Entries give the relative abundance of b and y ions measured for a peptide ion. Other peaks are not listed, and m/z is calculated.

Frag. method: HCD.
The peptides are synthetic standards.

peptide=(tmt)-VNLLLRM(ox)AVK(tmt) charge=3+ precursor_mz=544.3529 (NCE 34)
• 329.239  25 [b_1]
• 347.212  8 [y_4++]
• 376.276  73 [y_1]
• 425.263  5 [y_5++]
• 443.282  17 [b_2]
• 469.821  89 [b_6++]
• 475.344  46 [y_2]
• 481.805  7 [y_6++]
• 538.347  100 [y_7++]
• 543.339  13 [b_7++]
• 546.381  67 [y_3]
• 556.366  61 [b_3]
• 578.857  9 [b_8++]
• 628.392  17 [b_9++]
• 651.910  22 [y_9++]
• 669.450  83 [b_4]
• 693.417  22 [y_4]
• 782.534  19 [b_5]

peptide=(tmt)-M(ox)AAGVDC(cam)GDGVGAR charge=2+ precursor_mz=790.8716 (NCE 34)
• 175.119  14 [y_1]
• 377.206  11 [b_1]
• 448.243  7 [b_2]
• 459.267  100 [y_5]
• 519.280  6 [b_3]
• 631.316  3 [y_7]
• 675.370  4 [b_5]
• 790.397  28 [b_6]
• 906.373  8 [y_9]
• 1062.463  10 [y_11]
• 1122.476  12 [b_9]
• 1133.500  11 [y_12]
• 1179.497  3 [b_10]
• 1204.537  17 [y_13]

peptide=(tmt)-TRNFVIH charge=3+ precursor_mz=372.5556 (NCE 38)
• 156.077  100 [y_1]
• 244.163  16 [b_2++]
• 269.161  7 [y_2]
• 301.185  44 [b_3++]
• 331.218  6 [b_1]
• 374.719  39 [b_4++]
• 424.253  16 [b_5++]
• 480.795  2 [b_6++]
• 487.319  2 [b_2]
• 601.362  3 [b_3]
• 748.430  12 [b_4]
• 847.499  5 [b_5]

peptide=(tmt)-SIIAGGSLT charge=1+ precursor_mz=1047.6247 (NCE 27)
• 317.202  11 [b_1]
• 430.286  43 [b_2]
• 505.262  2 [y_6]
• 543.370  90 [b_3]
• 614.407  87 [b_4]
• 618.346  5 [y_7]
• 671.429  35 [b_5]
• 728.450  35 [b_6]
• 731.430  3 [y_8]
• 815.482  78 [b_7]
• 928.567  100 [b_8]

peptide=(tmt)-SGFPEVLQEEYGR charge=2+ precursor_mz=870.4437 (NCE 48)
• 175.119  55 [y_1]
• 232.140  17 [y_2]
• 317.202  64 [b_1]
• 374.224  87 [b_2]
• 395.204  41 [y_3]
• 521.292  100 [b_3]
• 524.246  20 [y_4]
• 618.345  6 [b_4]
• 653.289  7 [y_5]
• 747.387  80 [b_5]
• 781.348  4 [y_6]
• 846.456  19 [b_6]
• 894.432  5 [y_7]
• 959.540  5 [b_7]
• 993.500  5 [y_8]
• 1219.595  5 [y_10]

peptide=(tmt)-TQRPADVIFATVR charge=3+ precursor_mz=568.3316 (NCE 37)
• 175.119  53 [y_1]
• 274.187  4 [y_2]
• 308.192  27 [b_3++]
• 331.218  7 [b_1]
• 356.719  1 [b_4++]
• 375.235  5 [y_3]
• 392.237  3 [b_5++]
• 446.272  14 [y_4]
• 449.751  100 [b_6++]
• 459.276  8 [b_2]
• 496.282  1 [y_9++]
• 499.285  17 [b_7++]
• 544.809  1 [y_10++]
• 555.827  33 [b_8++]
• 593.341  35 [y_5]
• 615.378  9 [b_3]
• 622.859  1 [y_11++]
• 629.361  33 [b_9++]
• 664.880  32 [b_10++]
• 686.888  3 [y_12++]
• 706.425  35 [y_6]
• 715.404  16 [b_11++]
• 764.938  6 [b_12++]
• 805.493  34 [y_7]
• 898.494  3 [b_6]
• 920.520  7 [y_8]
• 991.557  3 [y_9]
• 997.563  2 [b_7]
• 1088.610  16 [y_10]
• 1110.647  2 [b_8]

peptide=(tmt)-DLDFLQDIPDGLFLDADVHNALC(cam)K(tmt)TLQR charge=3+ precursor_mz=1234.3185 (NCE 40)
• 175.119  12 [y_1]
• 303.178  3 [y_2]
• 345.197  36 [b_1]
• 416.262  4 [y_3]
• 458.281  12 [b_2]
• 517.309  4 [y_4]
• 573.308  98 [b_3]
• 609.863  1 [y_8++]
• 666.885  3 [y_9++]
• 720.377  54 [b_4]
• 735.414  11 [y_10++]
• 784.948  9 [y_11++]
• 833.461  34 [b_5]
• 842.462  2 [y_12++]
• 874.567  4 [y_5]
• 877.980  7 [y_13++]
• 935.494  2 [y_14++]
• 961.519  16 [b_6]
• 992.036  2 [y_15++]
• 1034.598  8 [y_6]
• 1065.570  2 [y_16++]
• 1076.546  100 [b_7]
• 1147.682  7 [y_7]
• 1150.623  3 [y_18++]
• 1189.630  21 [b_8]
• 1218.719  10 [y_8]
• 1256.663  2 [y_20++]
• 1332.762  13 [y_9]
• 1401.710  2 [b_10]
• 1469.821  8 [y_10]
• 1568.889  6 [y_11]
• 1683.916  2 [y_12]
• 1754.953  2 [y_13]
• 1869.980  2 [y_14]

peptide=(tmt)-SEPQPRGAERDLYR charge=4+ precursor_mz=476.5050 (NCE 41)
• 175.119  31 [y_1]
• 317.202  23 [b_1]
• 338.182  13 [y_2]
• 361.701  10 [y_5++]
• 411.555  5 [y_10+++]
• 426.222  2 [y_6++]
• 446.245  100 [b_2]
• 446.576  3 [b_10+++]
• 451.266  30 [y_3]
• 454.241  1 [y_11+++]
• 461.741  2 [y_7++]
• 462.759  3 [b_6++]
• 484.918  21 [b_11+++]
• 486.592  42 [y_12+++]
• 490.251  14 [y_8++]
• 491.269  3 [b_7++]
• 522.613  2 [b_12+++]
• 526.788  2 [b_8++]
• 529.606  2 [y_13+++]
• 543.298  8 [b_3]
• 566.293  12 [y_4]
• 568.302  2 [y_9++]
• 576.967  2 [b_13+++]
• 591.309  10 [b_9++]
• 616.828  3 [y_10++]
• 671.356  6 [b_4]
• 729.384  3 [y_12++]